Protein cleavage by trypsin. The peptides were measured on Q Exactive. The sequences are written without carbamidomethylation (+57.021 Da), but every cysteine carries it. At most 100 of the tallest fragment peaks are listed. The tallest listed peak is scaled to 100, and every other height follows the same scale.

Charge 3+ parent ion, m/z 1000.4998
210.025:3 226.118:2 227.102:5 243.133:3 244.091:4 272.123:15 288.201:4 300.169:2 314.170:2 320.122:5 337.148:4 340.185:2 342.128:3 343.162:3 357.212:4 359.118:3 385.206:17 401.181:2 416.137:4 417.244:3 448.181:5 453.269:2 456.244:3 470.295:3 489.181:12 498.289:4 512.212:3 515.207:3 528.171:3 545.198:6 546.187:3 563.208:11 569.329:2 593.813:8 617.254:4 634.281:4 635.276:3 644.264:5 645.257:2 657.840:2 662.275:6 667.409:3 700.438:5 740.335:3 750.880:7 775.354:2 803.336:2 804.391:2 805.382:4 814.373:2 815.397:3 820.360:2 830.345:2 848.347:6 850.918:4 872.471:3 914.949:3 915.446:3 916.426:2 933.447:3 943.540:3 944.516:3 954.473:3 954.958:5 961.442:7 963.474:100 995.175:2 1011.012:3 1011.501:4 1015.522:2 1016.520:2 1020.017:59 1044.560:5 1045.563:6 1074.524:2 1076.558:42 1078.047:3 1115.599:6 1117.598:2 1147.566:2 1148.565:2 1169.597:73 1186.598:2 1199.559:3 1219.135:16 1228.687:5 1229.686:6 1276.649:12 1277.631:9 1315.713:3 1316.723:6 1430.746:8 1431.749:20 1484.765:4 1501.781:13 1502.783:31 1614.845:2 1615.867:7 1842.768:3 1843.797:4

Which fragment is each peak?
963.474,y17^2
1169.597,y20^2
1020.017,y18^2
1076.558,y19^2
1219.135,y21^2
1276.649,y22^2
563.208,b5
593.813,y11^2
961.442,b8
750.880,y13^2
662.275,b6
848.347,b7
545.198,b5-H2O
448.181,b4
320.122,b3
644.264,b6-H2O
954.958,y17-NH3^2
850.918,y15^2
1011.501,y18-NH3^2
416.137,internal GDQD
244.091,internal DQ
634.281,a6
915.446,y16^2 M+1
343.162,internal QDV
954.473,y17-H2O^2
546.187,b5-NH3
815.397,y14^2
933.447,a8
359.118,internal DQD
1011.012,y18-H2O^2
740.335,internal PQAEWQ
914.949,y16^2
1074.524,b9
657.840,y12^2
830.345,b7-H2O
820.360,a7
1016.520,y9-NH3 M+1
401.181,internal DVW
1015.522,y9-NH3
226.118,internal PQ
300.169,internal WI

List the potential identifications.
FGDQDVWILPQAEWQPGETLRGTAER [90%]

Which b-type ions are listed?
b3, b4, b5, b6, b7, b8 and b9.